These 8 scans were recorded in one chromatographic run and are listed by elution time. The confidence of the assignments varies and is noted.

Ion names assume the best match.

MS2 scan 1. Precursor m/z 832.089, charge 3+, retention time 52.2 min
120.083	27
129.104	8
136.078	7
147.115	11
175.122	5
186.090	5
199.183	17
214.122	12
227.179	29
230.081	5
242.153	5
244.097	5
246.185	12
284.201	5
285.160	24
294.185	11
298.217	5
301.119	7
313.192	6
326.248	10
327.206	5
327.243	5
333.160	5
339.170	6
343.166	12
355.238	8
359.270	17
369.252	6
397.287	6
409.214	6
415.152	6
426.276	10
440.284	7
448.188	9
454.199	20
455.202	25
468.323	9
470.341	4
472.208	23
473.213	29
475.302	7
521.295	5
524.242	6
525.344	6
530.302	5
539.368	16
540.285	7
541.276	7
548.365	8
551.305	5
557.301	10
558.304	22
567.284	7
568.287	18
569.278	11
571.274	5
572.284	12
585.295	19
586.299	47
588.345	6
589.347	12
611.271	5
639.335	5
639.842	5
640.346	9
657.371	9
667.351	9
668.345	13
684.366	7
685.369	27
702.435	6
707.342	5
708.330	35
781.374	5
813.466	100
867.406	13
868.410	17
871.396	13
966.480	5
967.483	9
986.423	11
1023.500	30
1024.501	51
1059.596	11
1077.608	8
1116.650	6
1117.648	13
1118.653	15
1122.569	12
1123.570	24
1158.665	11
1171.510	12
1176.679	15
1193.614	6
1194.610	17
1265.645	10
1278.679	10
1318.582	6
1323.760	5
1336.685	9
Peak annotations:
708.330  y6
227.179  b2
120.083  immonium F
199.183  a2
1176.679  b11
871.396  y7
1171.510  y10
1059.596  b10-18
294.185  y2
147.115  y1
986.423  y8
1158.665  b11-18
448.188  int(FGQD)
548.365  b5
1077.608  b10
129.104  y1-18
136.078  immonium Y
301.119  int(GQD)
415.152  int(PSN(+0.98)D)
409.214  y3
524.242  y4
1318.582  y11
530.302  b10-18(2+)
333.160  int(FGQ)
611.271  y5
298.217  b3
1323.760  b12
Top candidate: IIAIHPETTTVFGQDYPSN(+0.98)DFK - 99%

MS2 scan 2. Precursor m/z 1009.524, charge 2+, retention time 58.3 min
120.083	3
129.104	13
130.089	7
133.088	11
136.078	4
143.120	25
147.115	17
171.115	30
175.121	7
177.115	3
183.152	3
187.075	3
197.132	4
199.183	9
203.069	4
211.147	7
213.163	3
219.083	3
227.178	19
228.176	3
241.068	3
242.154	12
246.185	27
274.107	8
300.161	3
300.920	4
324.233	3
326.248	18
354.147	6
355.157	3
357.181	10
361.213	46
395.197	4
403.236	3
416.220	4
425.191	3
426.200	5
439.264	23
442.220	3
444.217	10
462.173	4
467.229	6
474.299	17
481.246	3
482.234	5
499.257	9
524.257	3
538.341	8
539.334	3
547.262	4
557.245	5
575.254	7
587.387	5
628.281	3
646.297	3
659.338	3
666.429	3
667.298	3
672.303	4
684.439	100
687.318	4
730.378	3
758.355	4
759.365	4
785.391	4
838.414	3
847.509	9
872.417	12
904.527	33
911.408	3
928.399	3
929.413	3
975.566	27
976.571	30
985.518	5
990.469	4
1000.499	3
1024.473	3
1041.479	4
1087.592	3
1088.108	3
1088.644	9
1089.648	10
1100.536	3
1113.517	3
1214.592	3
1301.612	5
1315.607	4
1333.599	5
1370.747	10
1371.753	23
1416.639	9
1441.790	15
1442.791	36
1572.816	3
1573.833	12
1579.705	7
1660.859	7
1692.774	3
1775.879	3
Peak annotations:
227.178  b2
326.248  b3
872.417  y8
199.183  a2
1416.639  y13
1579.705  y14
175.121  y1
1301.612  y12
785.391  y7
136.078  immonium Y
672.303  y6
403.236  y3
1100.536  y10
Top candidate: LIVLYDSNDISLD(-18.01)GDLDR - 20%; else LIVLYDSNDISLDGD(-18.01)LDR - 20%
The peaks do not settle the modification site.

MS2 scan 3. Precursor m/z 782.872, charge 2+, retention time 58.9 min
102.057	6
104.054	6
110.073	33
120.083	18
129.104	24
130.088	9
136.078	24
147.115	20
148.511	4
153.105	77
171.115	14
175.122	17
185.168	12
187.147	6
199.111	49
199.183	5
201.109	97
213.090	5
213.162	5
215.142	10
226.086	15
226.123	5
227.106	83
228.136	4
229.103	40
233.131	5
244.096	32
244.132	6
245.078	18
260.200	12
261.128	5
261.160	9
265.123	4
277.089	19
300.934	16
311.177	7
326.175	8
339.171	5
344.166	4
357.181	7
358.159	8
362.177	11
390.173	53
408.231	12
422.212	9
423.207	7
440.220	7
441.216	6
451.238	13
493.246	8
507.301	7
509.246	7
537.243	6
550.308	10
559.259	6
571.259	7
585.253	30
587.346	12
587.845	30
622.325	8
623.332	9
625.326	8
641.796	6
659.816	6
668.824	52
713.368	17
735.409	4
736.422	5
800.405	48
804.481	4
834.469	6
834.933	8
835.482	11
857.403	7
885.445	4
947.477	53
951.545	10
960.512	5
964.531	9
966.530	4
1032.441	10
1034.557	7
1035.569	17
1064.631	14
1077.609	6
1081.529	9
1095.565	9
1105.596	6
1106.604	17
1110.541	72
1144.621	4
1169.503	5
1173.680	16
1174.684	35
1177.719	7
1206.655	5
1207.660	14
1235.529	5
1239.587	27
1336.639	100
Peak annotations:
1336.639  y10
201.109  a2
1110.541  y8
947.477  y7
390.173  int(PEY)
668.824  y10(2+)
800.405  y6
229.103  b2
1239.587  y9
136.078  immonium Y
120.083  immonium F
713.368  y5
175.122  y1
451.238  y3
550.308  y4
537.243  int(PEYF)
102.057  immonium E
104.054  immonium M
659.816  y10-18(2+)
Top candidate: PMPEYFSYVFER - 99%

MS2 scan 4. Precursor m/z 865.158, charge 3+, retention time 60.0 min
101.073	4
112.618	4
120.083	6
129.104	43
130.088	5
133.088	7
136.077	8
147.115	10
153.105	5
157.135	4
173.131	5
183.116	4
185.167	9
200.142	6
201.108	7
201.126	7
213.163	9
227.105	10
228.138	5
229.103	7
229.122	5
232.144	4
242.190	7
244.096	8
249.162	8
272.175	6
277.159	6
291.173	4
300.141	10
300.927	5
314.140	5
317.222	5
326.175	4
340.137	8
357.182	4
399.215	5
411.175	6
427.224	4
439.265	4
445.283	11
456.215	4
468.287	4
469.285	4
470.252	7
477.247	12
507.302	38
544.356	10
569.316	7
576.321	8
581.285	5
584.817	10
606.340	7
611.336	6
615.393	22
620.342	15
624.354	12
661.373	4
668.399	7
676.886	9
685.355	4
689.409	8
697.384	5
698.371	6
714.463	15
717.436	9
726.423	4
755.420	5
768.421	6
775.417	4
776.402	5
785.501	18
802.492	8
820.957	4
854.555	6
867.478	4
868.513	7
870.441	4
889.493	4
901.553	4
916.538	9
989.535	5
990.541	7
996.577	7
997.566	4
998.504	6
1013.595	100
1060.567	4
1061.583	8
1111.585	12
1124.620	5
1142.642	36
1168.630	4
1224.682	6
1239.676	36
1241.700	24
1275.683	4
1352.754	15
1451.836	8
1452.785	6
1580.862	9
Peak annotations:
1013.595  y10
129.104  y1-18
507.302  y10(2+)
1239.676  b12
1142.642  y11
1241.700  y12
615.393  y6
785.501  y8
714.463  y7
1352.754  b13
620.342  b12(2+)
445.283  y4
147.115  y1
584.817  b11(2+)
227.105  int(PE)
544.356  y5
300.141  int(PMA)
213.163  int(LV)
916.538  y9
1580.862  b15
185.167  int(LV-28)
676.886  b13(2+)
244.096  int(QD)
1451.836  b14
668.399  b6
201.108  int(PM-28)
201.126  int(SL)
242.190  b2
996.577  b9
569.316  int(PMAVAV)
229.103  int(PM)
868.513  b8
470.252  int(PMAVA)
1224.682  y12-17
200.142  int(VQ-28)
611.336  b12-18(2+)
229.122  int(VE)
314.140  int(PES)
1124.620  y11-18
317.222  y3
228.138  int(VQ)
130.088  y1-17
173.131  int(SL-28)
183.116  int(SL-18)
357.182  int(LQD)
326.175  int(VEP)
1168.630  b11
101.073  immonium Q
439.265  int(LVEP)
427.224  int(LPES)
726.423  b14(2+)
468.287  b4
Top candidate: KLPESLSLQDGALVEPMAVAVQAVK - 99%

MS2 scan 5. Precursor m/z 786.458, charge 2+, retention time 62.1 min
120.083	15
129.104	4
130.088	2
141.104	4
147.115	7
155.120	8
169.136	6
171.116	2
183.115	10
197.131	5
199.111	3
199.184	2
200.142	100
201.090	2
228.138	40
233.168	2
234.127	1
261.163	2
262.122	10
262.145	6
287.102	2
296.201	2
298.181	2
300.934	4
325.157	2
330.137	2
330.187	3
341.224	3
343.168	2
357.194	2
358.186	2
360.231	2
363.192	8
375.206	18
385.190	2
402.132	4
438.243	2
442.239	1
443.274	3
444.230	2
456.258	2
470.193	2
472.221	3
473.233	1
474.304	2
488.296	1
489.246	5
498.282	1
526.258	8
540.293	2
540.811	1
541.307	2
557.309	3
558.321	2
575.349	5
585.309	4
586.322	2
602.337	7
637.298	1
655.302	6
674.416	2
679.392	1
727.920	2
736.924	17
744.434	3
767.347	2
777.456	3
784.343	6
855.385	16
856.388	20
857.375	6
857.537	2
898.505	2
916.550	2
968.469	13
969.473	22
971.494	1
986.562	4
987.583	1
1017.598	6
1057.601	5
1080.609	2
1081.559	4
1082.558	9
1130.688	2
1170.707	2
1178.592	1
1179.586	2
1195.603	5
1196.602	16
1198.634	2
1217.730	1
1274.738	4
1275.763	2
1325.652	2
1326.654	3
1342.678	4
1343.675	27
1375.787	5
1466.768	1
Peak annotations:
736.924  y14(2+)
147.115  y1
262.145  y2
1017.598  y9
169.136  a2
197.131  b2
1375.787  y13
575.349  y5
1274.738  y12
129.104  y1-18
777.456  parent-18(2+)
298.181  b3
130.088  y1-17
916.550  y8
1130.688  y10
898.505  b9
558.321  y5-17
727.920  y14-18(2+)
674.416  y6
1080.609  b11-18
474.304  y4
442.239  b5
679.392  y13-18(2+)
Top candidate: VPTGSLTELVTVLDK - 90%

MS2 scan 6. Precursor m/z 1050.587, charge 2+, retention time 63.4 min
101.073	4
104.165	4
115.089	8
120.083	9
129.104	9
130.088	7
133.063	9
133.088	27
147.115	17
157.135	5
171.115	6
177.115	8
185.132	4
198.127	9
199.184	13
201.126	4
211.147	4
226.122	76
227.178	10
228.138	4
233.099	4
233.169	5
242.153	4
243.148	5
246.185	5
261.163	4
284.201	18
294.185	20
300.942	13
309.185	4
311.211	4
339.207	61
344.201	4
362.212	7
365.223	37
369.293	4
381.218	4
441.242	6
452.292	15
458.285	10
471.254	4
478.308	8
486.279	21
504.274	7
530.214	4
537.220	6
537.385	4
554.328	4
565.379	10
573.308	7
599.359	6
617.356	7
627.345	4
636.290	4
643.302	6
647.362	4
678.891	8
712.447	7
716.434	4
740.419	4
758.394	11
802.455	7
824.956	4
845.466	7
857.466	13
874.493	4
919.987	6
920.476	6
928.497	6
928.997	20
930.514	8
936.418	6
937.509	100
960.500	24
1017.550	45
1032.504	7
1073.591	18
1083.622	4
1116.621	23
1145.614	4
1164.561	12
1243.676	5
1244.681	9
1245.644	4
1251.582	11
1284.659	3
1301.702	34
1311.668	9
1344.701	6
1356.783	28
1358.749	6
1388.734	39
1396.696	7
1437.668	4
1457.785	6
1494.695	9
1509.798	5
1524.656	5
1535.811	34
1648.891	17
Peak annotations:
937.509  y18(2+)
226.122  int(PQ)
339.207  int(LPQ)
1017.550  y10
1388.734  y14
365.223  y3
1301.702  y13
1535.811  y15
1116.621  y11
486.279  int(PQLF)
294.185  y2
928.997  y18-17(2+)
284.201  int(GLI)
1648.891  y16
147.115  y1
452.292  b4
199.184  a2
227.178  b2
565.379  b5
129.104  y1-18
1244.681  y12
198.127  int(PQ-28)
120.083  immonium F
478.308  y4
930.514  y9
802.455  y8
130.088  y1-17
712.447  b6
573.308  int(PQLFS)
928.497  y18-18(2+)
171.115  int(GL)
233.169  int(LF-28)
1509.798  b15
157.135  int(IA-28)
242.153  int(QL)
537.385  a5
185.132  int(IA)
261.163  int(LF)
228.138  int(QV)
101.073  immonium Q
211.147  int(LP)
824.956  y16(2+)
Top candidate: LLPQLFSGQVSQN(-17.03)GGLIAFK - 60%; else LLPQLFSGQVSQ(-17.03)NGGLIAFK - 10%
The peaks do not settle the modification site.

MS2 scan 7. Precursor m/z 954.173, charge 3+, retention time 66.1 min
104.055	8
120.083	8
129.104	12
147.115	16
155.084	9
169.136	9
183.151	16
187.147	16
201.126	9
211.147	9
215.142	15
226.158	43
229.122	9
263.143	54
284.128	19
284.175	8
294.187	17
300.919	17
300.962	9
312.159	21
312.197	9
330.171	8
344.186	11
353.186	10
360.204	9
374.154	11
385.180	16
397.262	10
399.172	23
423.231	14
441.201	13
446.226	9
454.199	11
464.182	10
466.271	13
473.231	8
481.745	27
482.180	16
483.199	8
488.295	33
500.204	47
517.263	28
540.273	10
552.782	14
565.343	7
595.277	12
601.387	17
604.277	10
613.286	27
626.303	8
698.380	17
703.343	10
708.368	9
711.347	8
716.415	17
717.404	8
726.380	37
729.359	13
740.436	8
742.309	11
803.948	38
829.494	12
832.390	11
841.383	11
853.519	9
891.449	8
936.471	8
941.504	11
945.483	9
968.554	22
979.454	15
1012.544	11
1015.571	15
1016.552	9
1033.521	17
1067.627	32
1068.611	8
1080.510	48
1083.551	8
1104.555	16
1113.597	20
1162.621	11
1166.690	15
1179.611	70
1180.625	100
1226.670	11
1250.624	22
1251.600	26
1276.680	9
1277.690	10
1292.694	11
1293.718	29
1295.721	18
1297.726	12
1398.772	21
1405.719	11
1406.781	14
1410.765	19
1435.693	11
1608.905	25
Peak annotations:
517.263  b11(2+)
481.745  b10(2+)
1251.600  b13
1608.905  y14
1398.772  y12
1113.597  y9
1033.521  b11
147.115  y1
1104.555  b12
423.231  y3
552.782  b12(2+)
129.104  y1-18
1297.726  y11
1226.670  y10
941.504  y7
1012.544  y8
1292.694  b25(2+)
1277.690  y24(2+)
446.226  b9(2+)
104.055  immonium M
473.231  b10-17(2+)
626.303  b13(2+)
891.449  b9
120.083  immonium F
Top candidate: APHNISAAEAAAM(+15.99)PLTALTAYELLFEK with an M+1 precursor - 98%

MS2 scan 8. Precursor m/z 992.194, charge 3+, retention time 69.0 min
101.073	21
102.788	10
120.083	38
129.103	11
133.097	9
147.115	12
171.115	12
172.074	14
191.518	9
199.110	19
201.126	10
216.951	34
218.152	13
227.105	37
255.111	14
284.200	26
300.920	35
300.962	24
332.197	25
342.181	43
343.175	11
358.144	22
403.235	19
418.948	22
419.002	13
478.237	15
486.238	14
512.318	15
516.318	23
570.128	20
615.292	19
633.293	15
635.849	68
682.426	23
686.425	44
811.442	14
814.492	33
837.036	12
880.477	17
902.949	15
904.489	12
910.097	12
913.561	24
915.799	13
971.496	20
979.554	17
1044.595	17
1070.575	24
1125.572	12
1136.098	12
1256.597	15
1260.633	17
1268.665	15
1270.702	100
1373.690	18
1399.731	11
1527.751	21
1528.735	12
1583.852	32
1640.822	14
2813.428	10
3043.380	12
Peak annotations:
1270.702  y13
635.849  y13(2+)
686.425  y8
120.083  immonium F
227.105  int(EP)
814.492  y9
284.200  b3
332.197  y4
913.561  y10
1070.575  b10
682.426  b7
516.318  y6
101.073  immonium Q
971.496  b9
403.235  y5
199.110  int(PT)
1044.595  y11
633.293  int(PTFGTE)
512.318  b5
1268.665  b12
218.152  y2
171.115  b2
147.115  y1
129.103  y1-18
1399.731  y14
201.126  y2-17
Top candidate: LGILDAVEC(+57.02)VPTFGTEPEMVQGLIAGGAK with an M+2 precursor - 99%

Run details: Recorded for this sample: material: bacterial cells; medium: meat simulation medium; time: exponential growth phase. Enzyme used for proteolysis: trypsin. MS instrument: Q Exactive HF-X | fragmentation: HCD.